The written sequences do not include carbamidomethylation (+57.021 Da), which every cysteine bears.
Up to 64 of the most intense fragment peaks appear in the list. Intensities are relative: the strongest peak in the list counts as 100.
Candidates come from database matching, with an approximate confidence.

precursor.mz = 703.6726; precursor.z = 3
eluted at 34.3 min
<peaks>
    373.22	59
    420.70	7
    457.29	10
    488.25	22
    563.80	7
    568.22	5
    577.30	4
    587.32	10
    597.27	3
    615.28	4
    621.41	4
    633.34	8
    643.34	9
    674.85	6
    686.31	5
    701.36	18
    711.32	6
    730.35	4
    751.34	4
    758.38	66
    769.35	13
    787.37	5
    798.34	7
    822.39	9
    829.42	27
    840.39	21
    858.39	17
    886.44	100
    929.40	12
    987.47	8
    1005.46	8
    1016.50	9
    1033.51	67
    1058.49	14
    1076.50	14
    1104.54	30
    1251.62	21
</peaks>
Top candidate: GAAGAESAATAFAFGAGNVDPTR (0.99)
Elemental formula: C90H137N27O32
Calculated monoisotopic mass: 2107.9923 Da
Bond coverage: 13 of 22
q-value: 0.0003
Matched peaks: [(373.22, "y3"), (488.25, "y4"), (587.32, "y5"), (597.27, "b8-H2O"), (615.28, "b8"), (686.31, "b9"), (701.36, "y6"), (758.38, "y7"), (769.35, "b10-H2O"), (787.37, "b10"), (829.42, "y8"), (840.39, "b11-H2O"), (858.39, "b11"), (886.44, "y9"), (987.47, "b12-H2O"), (1005.46, "b12"), (1016.50, "y10-NH3"), (1033.51, "y10"), (1058.49, "b13-H2O"), (1076.50, "b13"), (1104.54, "y11"), (1251.62, "y12")]

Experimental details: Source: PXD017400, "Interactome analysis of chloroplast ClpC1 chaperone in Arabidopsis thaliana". The sample under study is from Arabidopsis thaliana. Proteins were digested with trypsin. What were the spectra measured on? Q Exactive.